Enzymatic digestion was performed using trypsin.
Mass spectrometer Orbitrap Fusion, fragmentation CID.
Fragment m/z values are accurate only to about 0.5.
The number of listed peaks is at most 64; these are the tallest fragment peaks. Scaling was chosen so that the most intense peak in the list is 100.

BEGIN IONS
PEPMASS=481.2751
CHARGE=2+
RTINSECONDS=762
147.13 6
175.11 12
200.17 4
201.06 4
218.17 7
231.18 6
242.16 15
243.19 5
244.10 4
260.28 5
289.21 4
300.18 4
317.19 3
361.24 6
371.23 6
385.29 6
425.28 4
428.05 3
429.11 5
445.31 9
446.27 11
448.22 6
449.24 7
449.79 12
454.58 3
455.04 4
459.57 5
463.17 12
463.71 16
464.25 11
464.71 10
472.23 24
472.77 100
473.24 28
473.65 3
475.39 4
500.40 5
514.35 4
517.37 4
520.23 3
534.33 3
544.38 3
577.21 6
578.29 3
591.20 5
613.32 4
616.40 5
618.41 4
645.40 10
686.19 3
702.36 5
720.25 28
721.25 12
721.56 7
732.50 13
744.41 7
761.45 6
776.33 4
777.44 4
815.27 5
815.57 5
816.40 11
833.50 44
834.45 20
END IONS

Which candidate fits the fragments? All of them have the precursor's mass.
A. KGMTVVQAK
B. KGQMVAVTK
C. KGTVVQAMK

KGMTVVQAK, listed as A. Matched b and y ions per candidate: 12 for A, 7 for B and 6 for C.

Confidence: very high, 99%
Explained peaks:
147.13: y1
218.17: y2
445.31: y4
544.38: y5
645.40: y6
833.50: y8
317.19: b3
517.37: b5
616.40: b6
744.41: b7
200.17: y2-H2O
816.40: y8-NH3
300.18: b3-NH3
289.21: a3
472.77: parent-H2O^2+
473.24: parent-NH3^2+
834.45: y8 M+1